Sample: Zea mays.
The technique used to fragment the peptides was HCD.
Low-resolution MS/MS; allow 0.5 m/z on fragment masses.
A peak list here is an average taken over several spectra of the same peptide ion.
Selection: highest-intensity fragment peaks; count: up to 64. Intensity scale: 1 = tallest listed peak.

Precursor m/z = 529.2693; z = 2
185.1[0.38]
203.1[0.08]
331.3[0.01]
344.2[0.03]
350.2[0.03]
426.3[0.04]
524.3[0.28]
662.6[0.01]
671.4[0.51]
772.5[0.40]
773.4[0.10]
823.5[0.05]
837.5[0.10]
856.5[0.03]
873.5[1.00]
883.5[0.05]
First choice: AITTFYDAR (prob. 99%)
Mods: none; Elemental formula: C48H72N12O15; Matched intensity: 90%
Fragment ions: 524.3 y4 | 671.4 y5 | 772.5 y6 | 873.5 y7 | 185.1 b2 | 883.5 b8 | 344.2 y3-NH3 | 856.5 y7-NH3 | 773.4 y6 iso1